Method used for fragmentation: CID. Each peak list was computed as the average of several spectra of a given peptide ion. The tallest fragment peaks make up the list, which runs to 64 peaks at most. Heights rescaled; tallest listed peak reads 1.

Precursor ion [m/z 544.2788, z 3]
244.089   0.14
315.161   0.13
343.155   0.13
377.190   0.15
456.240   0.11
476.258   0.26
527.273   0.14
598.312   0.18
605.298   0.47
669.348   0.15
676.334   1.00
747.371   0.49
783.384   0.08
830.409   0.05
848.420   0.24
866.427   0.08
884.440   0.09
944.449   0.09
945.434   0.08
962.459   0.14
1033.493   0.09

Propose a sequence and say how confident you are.
AGDVLAAANTAAEVAMR (confidence 0.99)

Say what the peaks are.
{"676.334": "y6", "747.371": "y7", "605.298": "y5", "476.258": "y4", "848.420": "y8", "598.312": "b7", "669.348": "b8", "377.190": "y3", "244.089": "b3", "527.273": "b6", "962.459": "y9", "343.155": "b4", "315.161": "a4", "456.240": "b5", "884.440": "b10", "944.449": "y9-18", "1033.493": "y10", "866.427": "b10-18", "945.434": "y9-17", "783.384": "b9", "830.409": "y8-18"}